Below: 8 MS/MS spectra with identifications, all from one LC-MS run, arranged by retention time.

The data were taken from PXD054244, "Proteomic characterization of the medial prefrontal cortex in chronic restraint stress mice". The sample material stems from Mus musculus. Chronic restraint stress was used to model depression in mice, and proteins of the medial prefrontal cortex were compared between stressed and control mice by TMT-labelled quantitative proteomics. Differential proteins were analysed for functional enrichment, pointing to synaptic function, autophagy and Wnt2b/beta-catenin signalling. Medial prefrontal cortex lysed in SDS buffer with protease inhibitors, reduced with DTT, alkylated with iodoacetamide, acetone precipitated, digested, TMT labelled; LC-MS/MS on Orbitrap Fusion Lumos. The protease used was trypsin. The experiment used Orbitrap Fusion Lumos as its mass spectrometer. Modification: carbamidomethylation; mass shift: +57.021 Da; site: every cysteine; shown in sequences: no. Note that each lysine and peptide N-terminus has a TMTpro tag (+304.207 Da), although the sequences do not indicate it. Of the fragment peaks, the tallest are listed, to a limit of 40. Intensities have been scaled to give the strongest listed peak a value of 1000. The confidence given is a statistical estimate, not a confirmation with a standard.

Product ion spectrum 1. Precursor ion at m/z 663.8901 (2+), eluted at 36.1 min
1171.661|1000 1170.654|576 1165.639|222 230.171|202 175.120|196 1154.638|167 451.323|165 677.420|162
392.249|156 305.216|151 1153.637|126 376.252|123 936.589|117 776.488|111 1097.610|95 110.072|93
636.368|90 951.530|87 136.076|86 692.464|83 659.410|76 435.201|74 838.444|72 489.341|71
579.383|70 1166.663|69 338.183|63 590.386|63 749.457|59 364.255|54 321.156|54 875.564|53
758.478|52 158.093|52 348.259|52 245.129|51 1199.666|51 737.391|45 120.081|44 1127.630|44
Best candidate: ALTSVVNYR - 0.99
Bond coverage: 8 of 8
Peak assignments: 175.120: y1+, 338.183: y2+, 737.391: y6+, 838.444: y7+, 951.530: y8+, 376.252: b1+, 489.341: b2+, 590.386: b3+, 677.420: b4+, 776.488: b5+, 875.564: b6+, 158.093: y1-NH3+, 321.156: y2-NH3+, 435.201: y3-NH3+, 659.410: b4-H2O+, 758.478: b5-H2O+, 348.259: a1+, 136.076: imm. Y, 305.216: whole tag

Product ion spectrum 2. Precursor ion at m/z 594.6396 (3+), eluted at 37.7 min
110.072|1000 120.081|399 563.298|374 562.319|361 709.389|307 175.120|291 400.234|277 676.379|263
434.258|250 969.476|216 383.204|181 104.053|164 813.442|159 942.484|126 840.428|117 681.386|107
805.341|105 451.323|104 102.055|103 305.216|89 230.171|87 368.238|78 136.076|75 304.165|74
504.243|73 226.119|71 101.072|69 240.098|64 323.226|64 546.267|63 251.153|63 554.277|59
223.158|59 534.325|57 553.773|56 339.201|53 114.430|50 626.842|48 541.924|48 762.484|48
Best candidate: EQFMEHLYPQR - 0.99
Bond coverage: 9 of 10
Peak assignments: 175.120: y1+, 400.234: y3+, 563.298: y4+, 676.379: y5+, 813.442: y6+, 942.484: y7+, 434.258: b1+, 562.319: b2+, 709.389: b3+, 840.428: b4+, 969.476: b5+, 553.773: b6++, 383.204: y3-NH3+, 546.267: y4-NH3+, 534.325: a2+, 681.386: a3+, 223.158: internal HL-CO, 226.119: internal PQ, 251.153: internal HL, 101.072: imm. Q, 102.055: imm. E, 104.053: imm. M, 110.072: imm. H, 120.081: imm. F, 136.076: imm. Y, 305.216: whole tag, 554.277: b6++ isotope

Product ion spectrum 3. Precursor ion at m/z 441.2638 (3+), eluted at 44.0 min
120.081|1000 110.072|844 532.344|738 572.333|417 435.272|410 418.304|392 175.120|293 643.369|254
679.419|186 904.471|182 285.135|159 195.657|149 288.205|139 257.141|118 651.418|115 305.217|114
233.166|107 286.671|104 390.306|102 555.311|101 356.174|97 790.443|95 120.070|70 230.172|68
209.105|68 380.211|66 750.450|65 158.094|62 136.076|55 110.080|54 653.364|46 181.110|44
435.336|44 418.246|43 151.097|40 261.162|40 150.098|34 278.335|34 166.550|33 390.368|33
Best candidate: INFAHFLR - 0.99
Bond coverage: 7 of 7
Peak assignments: 175.120: y1+, 288.205: y2+, 435.272: y3+, 572.333: y4+, 286.671: y4++, 643.369: y5+, 790.443: y6+, 904.471: y7+, 418.304: b1+, 532.344: b2+, 679.419: b3+, 750.450: b4+, 158.094: y1-NH3+, 418.246: y3-NH3+, 555.311: y4-NH3+, 390.306: a1+, 651.418: a3+, 181.110: internal AH-CO, 209.105: internal AH, 233.166: internal FL-CO, 257.141: internal HF-CO, 261.162: internal FL, 285.135: internal HF, 356.174: internal FAH, 110.072: imm. H, 120.081: imm. F, 305.217: whole tag

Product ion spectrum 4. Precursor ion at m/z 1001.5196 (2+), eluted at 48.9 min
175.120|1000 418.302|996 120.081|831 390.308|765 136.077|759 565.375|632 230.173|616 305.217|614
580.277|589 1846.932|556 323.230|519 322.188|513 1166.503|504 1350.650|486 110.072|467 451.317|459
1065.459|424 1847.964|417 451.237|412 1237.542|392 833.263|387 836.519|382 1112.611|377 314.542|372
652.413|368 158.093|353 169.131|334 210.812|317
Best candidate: LFSLATGGQNEEEFR - 0.99
Bond coverage: 10 of 14
Peak assignments: 175.120: y1+, 322.188: y2+, 451.237: y3+, 580.277: y4+, 1065.459: y9+, 1166.503: y10+, 1237.542: y11+, 1350.650: y12+, 418.302: b1+, 565.375: b2+, 836.519: b5+, 158.093: y1-NH3+, 390.308: a1+, 120.081: imm. F, 305.217: whole tag

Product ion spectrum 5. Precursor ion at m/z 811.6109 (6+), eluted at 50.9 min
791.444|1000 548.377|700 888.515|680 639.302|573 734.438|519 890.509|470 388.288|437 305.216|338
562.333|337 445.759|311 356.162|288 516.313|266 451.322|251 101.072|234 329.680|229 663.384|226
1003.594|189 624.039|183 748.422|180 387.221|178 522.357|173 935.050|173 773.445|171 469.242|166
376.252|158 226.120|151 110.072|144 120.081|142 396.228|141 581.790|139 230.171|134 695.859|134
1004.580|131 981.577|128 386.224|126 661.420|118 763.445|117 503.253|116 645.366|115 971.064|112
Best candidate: AWTQVLLGQAEDKAEVDMDTDAPQVSHKPGGEPK - 0.90
Bond coverage: 11 of 33
Peak assignments: 451.322: y1+, 548.377: y2+, 734.438: y4+, 888.515: y6+, 935.050: y12++, 376.252: b1+, 562.333: b2+, 663.384: b3+, 791.444: b4+, 890.509: b5+, 1003.594: b6+, 773.445: y5-H2O+, 645.366: b3-H2O+, 763.445: a4+, 226.120: internal PQ, 396.228: internal APQV, 748.422: internal AEDK, 101.072: imm. Q, 110.072: imm. H, 305.216: whole tag

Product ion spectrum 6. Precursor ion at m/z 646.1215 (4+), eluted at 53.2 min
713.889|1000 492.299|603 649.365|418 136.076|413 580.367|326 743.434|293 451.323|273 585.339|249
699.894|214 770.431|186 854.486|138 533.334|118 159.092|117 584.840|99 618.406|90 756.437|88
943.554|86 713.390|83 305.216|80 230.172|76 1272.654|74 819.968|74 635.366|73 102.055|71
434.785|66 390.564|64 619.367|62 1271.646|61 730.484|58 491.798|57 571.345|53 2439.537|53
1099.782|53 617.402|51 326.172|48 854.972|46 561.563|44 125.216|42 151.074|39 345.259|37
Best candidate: MKDWQEIVSLYEK - 0.99
Bond coverage: 10 of 12
Peak assignments: 451.323: y1+, 580.367: y2+, 743.434: y3+, 943.554: y5+, 434.785: b2++, 492.299: b3++, 585.339: b4++, 649.365: b5++, 713.889: b6++, 770.431: b7++, 819.968: b8++, 854.486: b9-H2O++, 854.972: b9-NH3++, 102.055: imm. E, 136.076: imm. Y, 159.092: imm. W, 305.216: whole tag

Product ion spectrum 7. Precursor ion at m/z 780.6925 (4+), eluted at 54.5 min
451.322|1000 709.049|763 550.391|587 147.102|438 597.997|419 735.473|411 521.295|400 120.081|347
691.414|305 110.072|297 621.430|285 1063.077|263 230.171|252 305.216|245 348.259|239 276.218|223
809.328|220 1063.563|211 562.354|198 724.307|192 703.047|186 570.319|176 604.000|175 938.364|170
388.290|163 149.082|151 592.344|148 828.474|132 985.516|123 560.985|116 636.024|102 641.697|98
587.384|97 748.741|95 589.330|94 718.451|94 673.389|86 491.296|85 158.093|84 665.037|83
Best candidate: WTVHGKEDFTLSDFINAVK - 0.99
Bond coverage: 13 of 18
Peak assignments: 451.322: y1+, 550.391: y2+, 621.430: y3+, 735.473: y4+, 491.296: b1+, 592.344: b2+, 691.414: b3+, 828.474: b4+, 521.295: b8+++, 570.319: b9+++, 604.000: b10+++, 641.697: b11+++, 1063.077: b13++, 709.049: b13+++, 718.451: y4-NH3+, 562.354: internal KE, 110.072: imm. H, 120.081: imm. F, 305.216: whole tag

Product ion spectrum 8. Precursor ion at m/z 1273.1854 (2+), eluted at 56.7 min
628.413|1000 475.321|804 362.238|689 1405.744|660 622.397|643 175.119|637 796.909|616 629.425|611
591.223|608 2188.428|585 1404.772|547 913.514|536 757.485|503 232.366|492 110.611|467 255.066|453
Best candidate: GIFYQIDSGSDLTTDLIVQR - 0.90
Bond coverage: 6 of 19
Peak assignments: 175.119: y1+, 628.413: y5+, 362.238: b1+, 475.321: b2+, 622.397: b3+, 913.514: b5+